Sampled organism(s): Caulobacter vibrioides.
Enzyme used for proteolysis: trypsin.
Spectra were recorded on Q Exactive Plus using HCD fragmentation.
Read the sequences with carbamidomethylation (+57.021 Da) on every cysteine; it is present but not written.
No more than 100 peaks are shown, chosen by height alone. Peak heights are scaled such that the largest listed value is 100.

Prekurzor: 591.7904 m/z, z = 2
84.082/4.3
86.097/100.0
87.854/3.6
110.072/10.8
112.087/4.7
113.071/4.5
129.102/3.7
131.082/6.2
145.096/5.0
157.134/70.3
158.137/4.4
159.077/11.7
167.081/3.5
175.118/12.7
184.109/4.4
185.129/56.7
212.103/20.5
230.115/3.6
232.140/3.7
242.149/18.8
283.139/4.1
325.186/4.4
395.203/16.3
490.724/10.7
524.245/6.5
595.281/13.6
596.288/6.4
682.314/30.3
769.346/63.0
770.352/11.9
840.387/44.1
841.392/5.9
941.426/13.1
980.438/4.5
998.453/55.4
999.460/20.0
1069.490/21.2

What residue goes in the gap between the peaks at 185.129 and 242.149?
The difference is 57.020, which corresponds to glycine (G), residue mass 57.021.

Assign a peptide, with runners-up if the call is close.
LAGTASSAEYGR, confident

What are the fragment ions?
immonium L/I 86.097, immonium R-NH3 112.087, int. GT-CO 131.082, a2 157.134, a2 isotope 158.137, int. GT 159.077, y1 175.118, b2 185.129, int. AGT-H2O 212.103, int. AGT 230.115, y2 232.140, b3 242.149, b4-H2O 325.186, y3 395.203, y10-H2O(2+) 490.724, y4 524.245, y5 595.281, y5 isotope 596.288, y6 682.314, y7 769.346, y7 isotope 770.352, y8 840.387, y8 isotope 841.392, y9 941.426, y10-H2O 980.438, y10 998.453, y10 isotope 999.460, y11 1069.490

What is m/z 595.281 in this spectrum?
mz=595.281; ion=y5; description=the last 5 residues (AEYGR), charge 1+